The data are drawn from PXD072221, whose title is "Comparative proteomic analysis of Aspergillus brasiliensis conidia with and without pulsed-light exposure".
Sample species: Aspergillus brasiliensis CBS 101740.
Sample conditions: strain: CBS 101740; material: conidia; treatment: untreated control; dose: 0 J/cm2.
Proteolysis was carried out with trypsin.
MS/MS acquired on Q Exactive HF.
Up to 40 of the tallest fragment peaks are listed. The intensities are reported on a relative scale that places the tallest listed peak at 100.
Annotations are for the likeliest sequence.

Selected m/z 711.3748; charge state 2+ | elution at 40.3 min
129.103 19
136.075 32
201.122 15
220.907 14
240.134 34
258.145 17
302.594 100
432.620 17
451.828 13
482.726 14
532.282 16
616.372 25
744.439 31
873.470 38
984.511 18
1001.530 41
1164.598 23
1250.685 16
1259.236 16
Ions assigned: y6 at 616.37, y7 +Q at 744.44, y8 +E at 873.47, y9 +Q at 1001.53, y10 +Y at 1164.60, b3 +GSL at 258.15, y9-NH3 at 984.51, b3-H2O at 240.13, SL internal at 201.12, imm. Y at 136.08
Candidates:
1. GSLYQEQGVTLAR (very likely, 90%)
Mods: none; Theoretical neutral mass: 1420.7310 Da; Explained intensity: 55%; Bond coverage: 5 of 12; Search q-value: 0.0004; Protein match: Mannose-1-phosphate guanyltransferase (ASPBRDRAFT_173662, A0A1L9UN99); Residues: 321-333; Organism: Aspergillus brasiliensis; Observed mass: 1420.735 Da; Order taken from the database: G1-L3, G8-R13